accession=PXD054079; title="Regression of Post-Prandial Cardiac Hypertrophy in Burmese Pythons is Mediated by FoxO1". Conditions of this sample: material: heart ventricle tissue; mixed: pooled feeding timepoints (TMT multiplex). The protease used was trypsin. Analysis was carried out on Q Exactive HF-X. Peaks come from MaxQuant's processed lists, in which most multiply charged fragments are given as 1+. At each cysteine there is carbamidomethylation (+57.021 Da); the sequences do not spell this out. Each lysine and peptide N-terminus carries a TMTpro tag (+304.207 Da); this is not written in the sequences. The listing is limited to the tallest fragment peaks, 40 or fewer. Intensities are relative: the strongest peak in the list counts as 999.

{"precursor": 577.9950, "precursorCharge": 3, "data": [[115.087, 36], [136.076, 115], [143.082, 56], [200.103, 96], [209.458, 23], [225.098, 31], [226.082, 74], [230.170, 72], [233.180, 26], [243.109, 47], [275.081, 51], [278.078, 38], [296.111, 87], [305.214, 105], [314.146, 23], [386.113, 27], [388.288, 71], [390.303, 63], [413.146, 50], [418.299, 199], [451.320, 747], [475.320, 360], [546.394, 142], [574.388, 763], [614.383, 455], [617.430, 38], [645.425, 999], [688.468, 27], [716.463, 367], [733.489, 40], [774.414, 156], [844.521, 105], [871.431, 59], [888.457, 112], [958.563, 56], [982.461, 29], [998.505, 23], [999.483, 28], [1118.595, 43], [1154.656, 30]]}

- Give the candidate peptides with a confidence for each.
  IGVAAQNCYK 99%

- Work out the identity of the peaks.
  y1: 451.320
y2: 614.383
y3: 774.414
y4: 888.457
b1: 418.299
b2: 475.320
b3: 574.388
b4: 645.425
b5: 716.463
b6: 844.521
b7: 958.563
b8: 1118.595
y4-NH3: 871.431
y5-NH3: 999.483
a1: 390.303
a3: 546.394
a4: 617.430
a5: 688.468
internal-AA-CO: 115.087
internal-AA: 143.082
internal-AQ: 200.103
internal-QN: 243.109
internal-NC: 275.081
internal-AQN: 314.146
imm(Y): 136.076
cleaved tag: 305.214